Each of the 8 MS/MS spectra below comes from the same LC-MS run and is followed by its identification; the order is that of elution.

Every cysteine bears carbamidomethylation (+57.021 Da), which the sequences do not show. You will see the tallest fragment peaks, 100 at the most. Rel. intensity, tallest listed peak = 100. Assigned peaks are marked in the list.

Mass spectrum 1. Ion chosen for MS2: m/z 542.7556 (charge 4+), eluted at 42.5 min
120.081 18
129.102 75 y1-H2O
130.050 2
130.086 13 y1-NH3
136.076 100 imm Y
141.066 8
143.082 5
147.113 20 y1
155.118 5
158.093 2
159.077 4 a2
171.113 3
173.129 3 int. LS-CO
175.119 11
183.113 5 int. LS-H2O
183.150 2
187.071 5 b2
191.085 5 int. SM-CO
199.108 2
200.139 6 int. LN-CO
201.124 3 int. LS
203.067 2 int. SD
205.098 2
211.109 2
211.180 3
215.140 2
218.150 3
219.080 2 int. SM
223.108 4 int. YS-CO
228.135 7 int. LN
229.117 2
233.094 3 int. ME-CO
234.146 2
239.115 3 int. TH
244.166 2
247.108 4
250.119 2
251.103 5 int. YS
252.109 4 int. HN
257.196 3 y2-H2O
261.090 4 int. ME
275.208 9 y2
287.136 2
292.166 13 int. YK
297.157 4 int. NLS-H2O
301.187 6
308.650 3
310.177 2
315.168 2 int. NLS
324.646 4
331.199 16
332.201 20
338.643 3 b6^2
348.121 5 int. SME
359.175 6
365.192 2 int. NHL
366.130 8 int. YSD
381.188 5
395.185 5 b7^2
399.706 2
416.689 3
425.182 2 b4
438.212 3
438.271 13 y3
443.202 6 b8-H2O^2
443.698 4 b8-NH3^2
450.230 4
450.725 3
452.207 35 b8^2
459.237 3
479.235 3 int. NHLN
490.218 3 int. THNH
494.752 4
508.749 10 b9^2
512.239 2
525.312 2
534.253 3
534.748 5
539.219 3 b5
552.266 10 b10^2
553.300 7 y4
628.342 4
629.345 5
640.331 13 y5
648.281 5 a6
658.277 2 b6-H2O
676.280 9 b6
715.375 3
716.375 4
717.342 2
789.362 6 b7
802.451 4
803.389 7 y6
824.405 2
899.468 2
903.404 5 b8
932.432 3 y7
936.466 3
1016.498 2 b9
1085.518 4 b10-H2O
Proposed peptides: {"ADTHNHLNLSMEYSDYKK with an M+2 precursor": 0.99}
Source protein: Adenosine/AMP deaminase family protein (TDE_0188, Q73RA3)
Neutral mass: 2166.993 Da (M+2 peak)

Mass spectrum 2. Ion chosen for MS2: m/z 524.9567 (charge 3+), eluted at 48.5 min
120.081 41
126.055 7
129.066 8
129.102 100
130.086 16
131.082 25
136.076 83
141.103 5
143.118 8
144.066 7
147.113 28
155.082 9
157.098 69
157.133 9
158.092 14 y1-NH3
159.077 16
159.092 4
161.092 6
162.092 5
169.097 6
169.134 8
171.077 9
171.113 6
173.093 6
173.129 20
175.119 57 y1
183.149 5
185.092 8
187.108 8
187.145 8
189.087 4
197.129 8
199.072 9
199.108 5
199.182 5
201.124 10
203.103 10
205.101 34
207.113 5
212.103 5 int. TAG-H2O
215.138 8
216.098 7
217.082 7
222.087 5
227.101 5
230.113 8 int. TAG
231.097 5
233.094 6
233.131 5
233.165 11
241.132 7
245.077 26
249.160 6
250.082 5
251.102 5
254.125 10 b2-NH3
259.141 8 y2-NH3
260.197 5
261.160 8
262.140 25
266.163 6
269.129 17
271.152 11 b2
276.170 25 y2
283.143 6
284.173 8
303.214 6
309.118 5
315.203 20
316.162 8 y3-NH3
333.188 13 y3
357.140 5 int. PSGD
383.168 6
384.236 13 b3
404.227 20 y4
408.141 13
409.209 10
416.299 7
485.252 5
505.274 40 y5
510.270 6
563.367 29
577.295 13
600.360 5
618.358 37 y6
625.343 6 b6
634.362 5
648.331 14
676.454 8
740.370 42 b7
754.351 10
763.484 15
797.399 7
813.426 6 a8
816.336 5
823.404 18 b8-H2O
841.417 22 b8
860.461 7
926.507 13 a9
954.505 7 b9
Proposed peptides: {"NRIPSGDTILTAGTR with an M+1 precursor": 0.99}
Source protein: Trk system potassium uptake protein TrkA (trkA, Q73RK1)
Neutral mass: 1571.848 Da (M+1 peak)

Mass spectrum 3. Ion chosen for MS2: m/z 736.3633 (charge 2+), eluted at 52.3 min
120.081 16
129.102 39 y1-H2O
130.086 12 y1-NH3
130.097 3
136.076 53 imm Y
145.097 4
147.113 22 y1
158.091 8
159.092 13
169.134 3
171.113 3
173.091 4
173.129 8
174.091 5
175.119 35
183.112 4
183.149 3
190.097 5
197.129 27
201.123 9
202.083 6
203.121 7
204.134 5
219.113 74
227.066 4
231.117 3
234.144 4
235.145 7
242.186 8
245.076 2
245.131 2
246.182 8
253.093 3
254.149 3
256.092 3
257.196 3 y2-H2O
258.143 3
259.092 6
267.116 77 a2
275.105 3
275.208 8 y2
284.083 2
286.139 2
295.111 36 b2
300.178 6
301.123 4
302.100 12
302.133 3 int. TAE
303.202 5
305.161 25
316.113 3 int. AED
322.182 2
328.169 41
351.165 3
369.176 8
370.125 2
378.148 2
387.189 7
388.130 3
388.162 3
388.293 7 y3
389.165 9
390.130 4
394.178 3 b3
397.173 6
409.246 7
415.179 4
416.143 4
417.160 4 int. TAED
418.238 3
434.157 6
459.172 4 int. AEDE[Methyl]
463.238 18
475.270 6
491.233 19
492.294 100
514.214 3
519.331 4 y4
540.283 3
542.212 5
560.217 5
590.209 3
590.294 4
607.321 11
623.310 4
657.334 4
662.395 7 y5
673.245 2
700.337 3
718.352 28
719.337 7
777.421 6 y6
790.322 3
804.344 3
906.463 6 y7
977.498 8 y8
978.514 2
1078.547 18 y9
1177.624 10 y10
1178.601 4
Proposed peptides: {"YMVTAEDE[Methyl]MLKK": 0.90}
Source protein: Cytoplasmic filament protein A (cfpA, Q73PF7)
Neutral mass: 1470.712 Da

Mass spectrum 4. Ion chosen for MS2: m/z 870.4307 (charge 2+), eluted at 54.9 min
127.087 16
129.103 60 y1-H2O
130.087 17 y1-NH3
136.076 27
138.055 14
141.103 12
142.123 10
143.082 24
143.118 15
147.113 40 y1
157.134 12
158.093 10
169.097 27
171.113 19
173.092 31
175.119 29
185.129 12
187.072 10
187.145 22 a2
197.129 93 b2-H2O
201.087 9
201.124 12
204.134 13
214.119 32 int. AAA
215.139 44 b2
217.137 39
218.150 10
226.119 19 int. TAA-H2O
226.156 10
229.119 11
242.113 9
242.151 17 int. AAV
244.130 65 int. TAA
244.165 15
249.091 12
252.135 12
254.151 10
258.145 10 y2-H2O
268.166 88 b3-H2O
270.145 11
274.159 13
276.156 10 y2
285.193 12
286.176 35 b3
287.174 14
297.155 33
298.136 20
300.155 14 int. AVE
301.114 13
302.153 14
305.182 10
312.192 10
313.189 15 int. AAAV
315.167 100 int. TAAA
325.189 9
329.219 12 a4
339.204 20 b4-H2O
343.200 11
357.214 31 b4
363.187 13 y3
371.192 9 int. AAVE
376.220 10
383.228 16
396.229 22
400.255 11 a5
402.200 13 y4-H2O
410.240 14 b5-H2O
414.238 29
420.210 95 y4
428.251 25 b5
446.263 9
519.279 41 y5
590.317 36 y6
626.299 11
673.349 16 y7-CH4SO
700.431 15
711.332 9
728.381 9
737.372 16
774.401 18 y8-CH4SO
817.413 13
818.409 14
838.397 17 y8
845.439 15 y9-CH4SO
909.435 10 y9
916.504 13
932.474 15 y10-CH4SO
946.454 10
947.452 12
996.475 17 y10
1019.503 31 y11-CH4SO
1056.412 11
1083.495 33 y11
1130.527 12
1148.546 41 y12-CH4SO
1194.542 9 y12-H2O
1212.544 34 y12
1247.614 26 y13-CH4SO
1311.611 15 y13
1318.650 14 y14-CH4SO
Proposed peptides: {"ITAAAVESSATM[Oxidation]AVGSEK with an M+1 precursor": 0.99}
Source protein: Peptidase, M48 family (TDE_0410, Q73QN3)
Neutral mass: 1738.847 Da (M+1 peak)

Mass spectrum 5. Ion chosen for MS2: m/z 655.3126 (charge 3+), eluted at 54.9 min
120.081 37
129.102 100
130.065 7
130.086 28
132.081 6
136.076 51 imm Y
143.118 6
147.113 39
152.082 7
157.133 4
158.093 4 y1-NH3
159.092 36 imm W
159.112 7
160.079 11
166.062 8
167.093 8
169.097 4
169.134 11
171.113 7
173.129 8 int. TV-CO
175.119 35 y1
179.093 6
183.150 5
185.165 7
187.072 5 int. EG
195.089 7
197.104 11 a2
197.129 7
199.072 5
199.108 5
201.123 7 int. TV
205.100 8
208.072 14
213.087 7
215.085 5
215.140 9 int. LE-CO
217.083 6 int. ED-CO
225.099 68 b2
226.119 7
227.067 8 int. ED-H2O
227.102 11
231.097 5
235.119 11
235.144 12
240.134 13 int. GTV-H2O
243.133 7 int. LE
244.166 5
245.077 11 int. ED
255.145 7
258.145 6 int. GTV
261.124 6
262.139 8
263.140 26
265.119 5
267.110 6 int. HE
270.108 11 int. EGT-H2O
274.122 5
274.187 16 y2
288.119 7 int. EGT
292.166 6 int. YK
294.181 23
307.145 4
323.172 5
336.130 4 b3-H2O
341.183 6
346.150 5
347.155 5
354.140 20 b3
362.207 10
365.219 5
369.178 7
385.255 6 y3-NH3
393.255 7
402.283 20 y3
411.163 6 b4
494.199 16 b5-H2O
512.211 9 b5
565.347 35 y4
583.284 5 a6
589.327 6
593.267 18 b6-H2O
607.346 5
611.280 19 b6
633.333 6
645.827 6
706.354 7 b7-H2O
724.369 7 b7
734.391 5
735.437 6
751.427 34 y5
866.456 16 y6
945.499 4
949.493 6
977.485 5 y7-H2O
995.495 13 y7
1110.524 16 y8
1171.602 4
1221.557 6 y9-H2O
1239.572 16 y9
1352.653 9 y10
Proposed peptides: {"SHEGTVLEDEDWYKVR with an M+1 precursor": 0.99}
Source protein: Uncharacterized protein (TDE_1555, Q73MF3)
Neutral mass: 1962.916 Da (M+1 peak)

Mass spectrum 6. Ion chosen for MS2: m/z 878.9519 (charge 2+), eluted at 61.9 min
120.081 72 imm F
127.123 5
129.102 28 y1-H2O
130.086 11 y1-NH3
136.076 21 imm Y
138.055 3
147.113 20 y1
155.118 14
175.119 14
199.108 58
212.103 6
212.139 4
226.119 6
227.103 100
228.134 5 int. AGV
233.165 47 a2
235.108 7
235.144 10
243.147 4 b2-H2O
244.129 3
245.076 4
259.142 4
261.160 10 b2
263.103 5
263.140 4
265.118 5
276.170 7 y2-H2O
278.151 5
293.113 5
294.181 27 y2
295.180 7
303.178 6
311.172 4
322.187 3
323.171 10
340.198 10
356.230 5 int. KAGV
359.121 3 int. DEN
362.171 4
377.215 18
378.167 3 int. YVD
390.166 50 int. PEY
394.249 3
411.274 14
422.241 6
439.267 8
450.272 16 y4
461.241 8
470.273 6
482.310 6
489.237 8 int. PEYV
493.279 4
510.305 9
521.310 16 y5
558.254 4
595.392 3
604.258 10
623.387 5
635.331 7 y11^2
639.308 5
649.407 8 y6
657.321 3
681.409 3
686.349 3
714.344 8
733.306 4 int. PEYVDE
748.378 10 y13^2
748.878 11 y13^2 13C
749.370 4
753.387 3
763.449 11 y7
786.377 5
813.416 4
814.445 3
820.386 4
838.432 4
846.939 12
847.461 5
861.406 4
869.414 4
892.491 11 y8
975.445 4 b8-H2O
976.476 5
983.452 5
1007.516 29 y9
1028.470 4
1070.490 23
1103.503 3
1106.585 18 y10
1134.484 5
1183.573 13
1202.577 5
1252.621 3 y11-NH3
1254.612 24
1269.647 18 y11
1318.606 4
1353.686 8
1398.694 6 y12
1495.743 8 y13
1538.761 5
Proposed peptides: {"FLPEYVDENKAGVFK with an M+1 precursor": 0.99}
Source protein: Pyruvate, phosphate dikinase (ppdK, Q73MK7)
Neutral mass: 1755.889 Da (M+1 peak)

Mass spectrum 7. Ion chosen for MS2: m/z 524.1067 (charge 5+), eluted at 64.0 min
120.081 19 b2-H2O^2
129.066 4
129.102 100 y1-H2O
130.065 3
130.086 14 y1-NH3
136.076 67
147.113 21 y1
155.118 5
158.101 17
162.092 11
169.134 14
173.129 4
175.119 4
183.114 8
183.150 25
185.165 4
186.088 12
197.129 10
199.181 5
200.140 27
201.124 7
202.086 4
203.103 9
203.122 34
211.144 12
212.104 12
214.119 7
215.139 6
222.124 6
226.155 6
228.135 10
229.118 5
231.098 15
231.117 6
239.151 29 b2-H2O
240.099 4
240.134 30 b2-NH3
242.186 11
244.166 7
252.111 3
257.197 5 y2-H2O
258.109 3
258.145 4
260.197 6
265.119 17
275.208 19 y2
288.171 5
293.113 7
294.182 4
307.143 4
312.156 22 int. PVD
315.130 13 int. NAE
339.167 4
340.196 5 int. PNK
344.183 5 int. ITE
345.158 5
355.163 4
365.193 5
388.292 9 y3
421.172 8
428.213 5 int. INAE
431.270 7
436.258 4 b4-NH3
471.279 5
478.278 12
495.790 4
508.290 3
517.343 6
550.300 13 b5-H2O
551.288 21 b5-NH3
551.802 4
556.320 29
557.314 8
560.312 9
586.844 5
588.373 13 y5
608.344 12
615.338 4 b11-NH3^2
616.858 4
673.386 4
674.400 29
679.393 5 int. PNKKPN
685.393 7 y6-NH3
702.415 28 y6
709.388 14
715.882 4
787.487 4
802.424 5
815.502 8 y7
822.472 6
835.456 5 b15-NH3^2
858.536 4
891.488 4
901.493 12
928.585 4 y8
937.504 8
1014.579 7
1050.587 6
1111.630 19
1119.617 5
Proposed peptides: {"QKPVDPNKKPNPITELINAELKK with an M+2 precursor": 0.90}
Source protein: TIGR03545 family protein (TDE_1580, Q73MC9)
Neutral mass: 2615.497 Da (M+2 peak)

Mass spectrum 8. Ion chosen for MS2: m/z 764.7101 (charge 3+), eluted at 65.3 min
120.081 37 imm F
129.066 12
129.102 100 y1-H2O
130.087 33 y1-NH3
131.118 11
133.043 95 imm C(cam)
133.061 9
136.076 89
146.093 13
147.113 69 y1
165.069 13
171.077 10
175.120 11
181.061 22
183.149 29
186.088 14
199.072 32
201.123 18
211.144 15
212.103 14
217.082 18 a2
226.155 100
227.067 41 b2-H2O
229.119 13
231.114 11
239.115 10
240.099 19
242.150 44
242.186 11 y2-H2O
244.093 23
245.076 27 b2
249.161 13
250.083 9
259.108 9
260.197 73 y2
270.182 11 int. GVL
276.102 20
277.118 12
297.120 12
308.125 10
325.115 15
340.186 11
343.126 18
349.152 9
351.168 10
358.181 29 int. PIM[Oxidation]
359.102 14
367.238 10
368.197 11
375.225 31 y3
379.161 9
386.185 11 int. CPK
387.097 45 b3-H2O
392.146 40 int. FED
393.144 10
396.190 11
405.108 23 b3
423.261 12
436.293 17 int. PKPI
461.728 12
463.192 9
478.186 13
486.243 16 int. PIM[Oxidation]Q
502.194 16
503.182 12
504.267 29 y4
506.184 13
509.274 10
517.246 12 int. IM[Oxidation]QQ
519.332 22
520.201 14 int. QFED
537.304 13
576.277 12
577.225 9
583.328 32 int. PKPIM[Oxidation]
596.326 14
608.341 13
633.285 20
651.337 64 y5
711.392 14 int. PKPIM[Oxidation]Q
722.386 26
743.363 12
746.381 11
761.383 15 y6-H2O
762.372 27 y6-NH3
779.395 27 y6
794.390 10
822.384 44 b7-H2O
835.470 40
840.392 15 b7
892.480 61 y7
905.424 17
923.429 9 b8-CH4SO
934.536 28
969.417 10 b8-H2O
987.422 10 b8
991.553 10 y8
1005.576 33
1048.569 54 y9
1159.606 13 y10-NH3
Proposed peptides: {"EDCPKPIM[Oxidation]QQGVLQFEDLK with an M+1 precursor": 0.99}
Source protein: Tex protein, putative (TDE_1012, Q73NY8)
Neutral mass: 2291.108 Da (M+1 peak)

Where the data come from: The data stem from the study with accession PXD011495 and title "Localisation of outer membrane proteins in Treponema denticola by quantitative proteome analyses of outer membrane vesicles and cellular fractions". The biological source of the sample is Treponema denticola ATCC 35405. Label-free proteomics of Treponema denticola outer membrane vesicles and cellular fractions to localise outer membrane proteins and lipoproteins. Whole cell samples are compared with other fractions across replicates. SDS-PAGE for 6 min, in-gel trypsin digestion, Orbitrap (Q Exactive) LC-MS/MS, label-free quantification with MaxQuant. Sample details: strain: ATCC 35405. Digestion of the proteins employed trypsin. Spectra from Q Exactive, fragmentation method HCD.